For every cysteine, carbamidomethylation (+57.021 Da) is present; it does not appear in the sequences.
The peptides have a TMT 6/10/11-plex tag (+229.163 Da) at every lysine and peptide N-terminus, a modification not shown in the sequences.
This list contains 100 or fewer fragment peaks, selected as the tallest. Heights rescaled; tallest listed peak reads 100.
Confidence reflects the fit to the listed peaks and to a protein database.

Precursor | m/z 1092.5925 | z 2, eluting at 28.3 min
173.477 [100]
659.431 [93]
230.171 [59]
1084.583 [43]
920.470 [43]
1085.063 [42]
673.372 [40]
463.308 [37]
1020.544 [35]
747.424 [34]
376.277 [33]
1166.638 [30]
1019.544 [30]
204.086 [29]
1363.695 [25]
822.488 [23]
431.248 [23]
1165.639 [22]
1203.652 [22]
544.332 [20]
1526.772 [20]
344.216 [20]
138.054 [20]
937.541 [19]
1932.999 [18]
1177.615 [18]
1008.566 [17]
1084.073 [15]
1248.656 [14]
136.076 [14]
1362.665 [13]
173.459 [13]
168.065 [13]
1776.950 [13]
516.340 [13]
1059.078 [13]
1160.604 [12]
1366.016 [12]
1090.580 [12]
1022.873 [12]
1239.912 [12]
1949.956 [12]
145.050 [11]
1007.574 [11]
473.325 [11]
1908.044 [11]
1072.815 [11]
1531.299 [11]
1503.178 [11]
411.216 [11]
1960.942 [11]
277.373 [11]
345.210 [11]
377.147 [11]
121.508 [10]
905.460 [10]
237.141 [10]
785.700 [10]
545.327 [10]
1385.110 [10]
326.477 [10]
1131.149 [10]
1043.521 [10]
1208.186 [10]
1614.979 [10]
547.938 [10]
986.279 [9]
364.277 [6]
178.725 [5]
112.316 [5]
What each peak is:
136.076,imm. Y
230.171,whole tag
344.216,b1
376.277,y1
377.147,internal-EGW(kyn)
431.248,b2
463.308,y2
516.340,a3
544.332,b3
659.431,y4
673.372,b4
822.488,y5
920.470,b6
1007.574,y7
1019.544,b7
1020.544,b7 13C
1084.073,precursor-NH3++
1090.580,b8
1165.639,y9
1166.638,y9 13C
1177.615,b9
1248.656,b10
1362.665,b11
Proposed sequence: NSIEGW(kyn)VASANYPVSK
Chance of being right: 90%
Could also be: none in contention
PTMs: oxidation to kynurenine on W6 | Calculated monoisotopic mass: 2183.1628 Da | Explained intensity: 45% | Protein: Uncharacterized protein (CHLRE_07g321400v5, A0A2K3DJ22) | Protein positions: 174-189 | Measured neutral mass: 2183.170 Da

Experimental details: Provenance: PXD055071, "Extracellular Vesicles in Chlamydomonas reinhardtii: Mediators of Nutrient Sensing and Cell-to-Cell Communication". The material is from Chlamydomonas reinhardtii. Recorded for this sample: material: extracellular vesicles from culture medium. Cleaved with trypsin. The mass spectrometer used was Orbitrap Fusion, with HCD as the fragmentation method.